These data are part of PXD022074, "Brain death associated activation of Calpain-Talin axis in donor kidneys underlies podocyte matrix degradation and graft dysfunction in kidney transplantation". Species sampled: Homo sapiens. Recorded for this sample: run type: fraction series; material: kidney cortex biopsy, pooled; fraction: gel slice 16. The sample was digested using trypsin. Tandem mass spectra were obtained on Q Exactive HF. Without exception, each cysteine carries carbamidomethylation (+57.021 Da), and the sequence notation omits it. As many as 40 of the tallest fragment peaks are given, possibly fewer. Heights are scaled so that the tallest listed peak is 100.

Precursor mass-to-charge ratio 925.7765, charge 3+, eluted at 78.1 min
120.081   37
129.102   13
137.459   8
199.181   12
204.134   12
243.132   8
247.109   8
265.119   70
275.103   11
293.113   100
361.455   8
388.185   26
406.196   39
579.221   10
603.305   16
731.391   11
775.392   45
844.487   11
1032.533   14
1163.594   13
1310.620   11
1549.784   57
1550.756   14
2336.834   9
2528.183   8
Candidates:
1. EYIIEGFENMPAAFMGMLKGDNLGK (prob. 90%)
Elemental formula: C124H191N29O37S3
Calculated mass: 2774.3118 Da
Error: -1.5 ppm
Share of listed intensity explained: 85%
Bond coverage: 9 of 24
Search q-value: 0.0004
From protein: Prostaglandin reductase 1 (PTGR1, Q14914)
Protein positions: 300-324
Observed mass: 2774.308 Da
Residues the ladder does not order: E1-Y2, I4-M10, P11-F14, G16-M17, G20-L23, G24-K25
Explained peaks: {"b2": 293.11, "a2": 265.12, "y15": 1549.78, "y15^2": 775.39, "b3": 406.20, "immonium F": 120.08, "b3-H2O": 388.19, "y6": 603.31, "y10": 1032.53, "y1-H2O": 129.10, "y11": 1163.59, "y2": 204.13, "y8": 844.49, "y7": 731.39, "b2-H2O": 275.10, "int(IE)": 243.13}